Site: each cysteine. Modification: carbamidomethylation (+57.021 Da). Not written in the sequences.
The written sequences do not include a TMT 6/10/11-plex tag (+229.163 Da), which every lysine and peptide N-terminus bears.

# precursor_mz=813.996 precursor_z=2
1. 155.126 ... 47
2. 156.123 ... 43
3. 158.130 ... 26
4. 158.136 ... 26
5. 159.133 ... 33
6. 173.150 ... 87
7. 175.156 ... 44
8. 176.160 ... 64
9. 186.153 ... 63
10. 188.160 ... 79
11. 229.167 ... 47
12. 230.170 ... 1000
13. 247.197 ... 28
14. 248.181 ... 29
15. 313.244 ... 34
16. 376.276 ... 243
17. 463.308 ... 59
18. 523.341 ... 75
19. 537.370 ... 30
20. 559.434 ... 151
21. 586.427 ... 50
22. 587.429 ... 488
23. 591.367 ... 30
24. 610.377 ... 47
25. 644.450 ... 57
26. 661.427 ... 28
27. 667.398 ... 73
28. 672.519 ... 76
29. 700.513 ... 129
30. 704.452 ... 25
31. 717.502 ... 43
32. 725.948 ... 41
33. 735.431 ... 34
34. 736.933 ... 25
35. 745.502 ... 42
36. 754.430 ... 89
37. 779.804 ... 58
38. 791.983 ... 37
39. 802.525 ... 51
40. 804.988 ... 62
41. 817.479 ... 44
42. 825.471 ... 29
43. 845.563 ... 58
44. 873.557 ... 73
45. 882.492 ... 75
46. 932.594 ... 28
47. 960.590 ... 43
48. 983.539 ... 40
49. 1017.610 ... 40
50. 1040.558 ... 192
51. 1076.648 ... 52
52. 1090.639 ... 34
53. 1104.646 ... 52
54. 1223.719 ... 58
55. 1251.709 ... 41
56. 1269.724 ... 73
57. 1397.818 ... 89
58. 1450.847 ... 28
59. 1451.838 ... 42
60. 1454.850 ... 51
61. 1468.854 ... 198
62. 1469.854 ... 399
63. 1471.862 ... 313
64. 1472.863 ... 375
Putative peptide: KGASQSFSK
Confidence: 99%
Modifications: only the fixed ones
Elemental formula: C64[13C]12H126N15[15N]3O20
Theoretical neutral mass: 1625.9709 Da
Matched intensity: 42%
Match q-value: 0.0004
Protein's organism: Mus musculus
Precursor neutral mass: 1625.977 Da
Peaks accounted for:
| m/z | ion |
|---|---|
| 376.276 | y_1 |
| 463.308 | y_2 |
| 610.377 | y_3 |
| 825.471 | y_5 |
| 983.539 | y_7 |
| 1040.558 | y_8 |
| 587.429 | b_1 |
| 644.450 | b_2 |
| 802.525 | b_4 |
| 1017.610 | b_6 |
| 1251.709 | b_8 |
| 559.434 | a_1 |
| 1223.719 | a_8 |
| 804.988 | precursor-H2O^2+ |
| 230.170 | cleaved tag |

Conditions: The sample analysed here came from Mus musculus. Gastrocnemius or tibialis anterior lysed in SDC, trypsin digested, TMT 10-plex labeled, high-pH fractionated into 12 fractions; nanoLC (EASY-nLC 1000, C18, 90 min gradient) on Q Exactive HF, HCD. The sample: material: skeletal muscle. Digestion protease: trypsin. The instrument was Q Exactive HF.